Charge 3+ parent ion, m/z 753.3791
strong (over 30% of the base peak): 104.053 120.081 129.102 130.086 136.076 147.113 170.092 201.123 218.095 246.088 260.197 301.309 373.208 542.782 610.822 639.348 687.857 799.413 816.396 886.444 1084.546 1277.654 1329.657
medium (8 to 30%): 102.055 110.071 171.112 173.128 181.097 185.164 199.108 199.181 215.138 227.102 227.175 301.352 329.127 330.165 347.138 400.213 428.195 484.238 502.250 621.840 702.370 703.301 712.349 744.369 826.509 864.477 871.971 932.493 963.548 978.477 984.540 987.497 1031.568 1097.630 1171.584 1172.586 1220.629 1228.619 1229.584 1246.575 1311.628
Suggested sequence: NMTVEQLLTGSPTSPTVEPEK
Match probability: 99%
Lower-ranked matches: none
Mods: none | Share of listed intensity explained: 61% | Cleavages seen: 15 of 20 | Source protein: (E3-independent) E2 ubiquitin-conjugating enzyme UBE2O (Ube2o, Q6ZPJ3) | Measured neutral mass: 2257.115 Da
Identified fragments: y1 147.113 | y10 1084.546 | y7 799.413 | y3 373.208 | y1-H2O 129.102 | y10++ 542.782 | a2 218.095 | y8 886.444 | imm M 104.053 | y1-NH3 130.086 | int. TV 201.123 | b7 816.396 | b2 246.088 | y13 1329.657 | int. PT-H2O 181.097 | y7++ 400.213 | y9 987.497 | y4 502.250 | b3-H2O 329.127 | int. TV-CO 173.128 | int. LL-CO 199.181 | int. PT-CO 171.112 | b6 703.301 | imm E 102.055 | y12 1228.619 | int. PT 199.108 | y6 702.370 | int. TVE 330.165 | y11 iso1 1172.586 | int. LT 215.138 | b4-H2O 428.195 | y4-H2O 484.238 | int. EP 227.102 | int. LL 227.175 | b3 347.138 | y13-H2O 1311.628 | y11 1171.584

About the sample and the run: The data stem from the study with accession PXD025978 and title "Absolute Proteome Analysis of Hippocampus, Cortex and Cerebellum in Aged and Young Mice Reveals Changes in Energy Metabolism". Source species: Mus musculus. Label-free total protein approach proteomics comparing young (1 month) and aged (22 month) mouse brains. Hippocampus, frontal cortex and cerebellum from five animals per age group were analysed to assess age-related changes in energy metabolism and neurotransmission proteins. Experimental condition: strain: C57BL/10J; extract: SDS lysate, MED FASP LysC and trypsin digest. Protein digestion was performed with trypsin. Fragmentation by HCD; spectra measured on Q Exactive HF.